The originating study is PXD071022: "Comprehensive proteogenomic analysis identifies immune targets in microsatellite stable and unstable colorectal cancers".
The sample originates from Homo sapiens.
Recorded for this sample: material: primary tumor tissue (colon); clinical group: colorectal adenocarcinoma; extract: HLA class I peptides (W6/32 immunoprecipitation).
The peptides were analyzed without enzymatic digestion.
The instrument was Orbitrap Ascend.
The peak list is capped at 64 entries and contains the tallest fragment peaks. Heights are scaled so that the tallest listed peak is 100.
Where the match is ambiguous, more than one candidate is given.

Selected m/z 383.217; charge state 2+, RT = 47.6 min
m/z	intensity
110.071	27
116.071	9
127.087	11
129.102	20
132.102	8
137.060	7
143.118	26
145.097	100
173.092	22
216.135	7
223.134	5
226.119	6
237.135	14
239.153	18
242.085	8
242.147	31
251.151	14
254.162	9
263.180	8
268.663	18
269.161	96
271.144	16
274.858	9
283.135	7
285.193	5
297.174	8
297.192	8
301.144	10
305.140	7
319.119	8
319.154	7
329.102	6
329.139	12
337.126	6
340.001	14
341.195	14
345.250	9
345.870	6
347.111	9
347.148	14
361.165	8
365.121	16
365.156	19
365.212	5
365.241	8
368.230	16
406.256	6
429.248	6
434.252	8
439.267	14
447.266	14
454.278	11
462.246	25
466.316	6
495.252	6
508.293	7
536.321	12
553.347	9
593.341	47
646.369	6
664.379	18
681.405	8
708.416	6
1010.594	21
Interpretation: TAGPAVHL
Confidence in the match: 99%
Other possibilities: none found
Modified residues: none | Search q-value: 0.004 | Protein match: Mediator of RNA polymerase II transcription subunit 16 (MED16, Q9Y2X0) | Position in protein: 424-431 | Measured neutral mass: 764.419 Da | Residues whose order the peaks leave open: none
Peak annotations:
110.07: imm H
132.10: y1+
145.10: a2+
173.09: b2+
226.12: int(AGP)
237.14: int(VH)
251.15: y2-H2O+
268.66: y5++
269.16: y2+
297.17: y6++
368.23: y3+
439.27: y4+
536.32: y5+
593.34: y6+
664.38: y7+